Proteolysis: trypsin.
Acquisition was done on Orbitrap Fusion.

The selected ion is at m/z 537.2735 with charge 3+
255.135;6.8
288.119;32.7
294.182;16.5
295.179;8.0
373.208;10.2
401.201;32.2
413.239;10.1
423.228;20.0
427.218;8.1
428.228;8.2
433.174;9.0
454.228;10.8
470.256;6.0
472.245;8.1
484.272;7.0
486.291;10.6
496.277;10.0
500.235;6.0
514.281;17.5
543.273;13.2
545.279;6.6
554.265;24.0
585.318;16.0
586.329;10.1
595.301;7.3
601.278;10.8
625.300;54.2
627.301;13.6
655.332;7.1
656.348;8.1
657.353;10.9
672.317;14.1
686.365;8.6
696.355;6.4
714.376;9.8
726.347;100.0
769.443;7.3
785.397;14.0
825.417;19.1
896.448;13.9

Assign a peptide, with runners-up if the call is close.
TADLIAEAVTAMEFK
Confidence in the match: 99%
Other candidates: none

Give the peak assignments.
288.12 b3+, 294.18 y2+, 373.21 a4+, 401.20 b4+, 413.24 int. ADLI, 423.23 y3+, 433.17 int. TAME, 486.29 a5+, 496.28 b5-H2O+, 514.28 b5+, 554.27 y4+, 585.32 b6+, 625.30 y5+, 686.37 a7+, 696.36 b7-H2O+, 714.38 b7+, 726.35 y6+, 785.40 b8+, 825.42 y7+, 896.45 y8+

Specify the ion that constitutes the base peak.
m/z 726.347: y6+, the last 6 residues (TAMEFK), charge 1+.

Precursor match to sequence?
The m/z calculates to 537.2762, so the error is -5.1 ppm.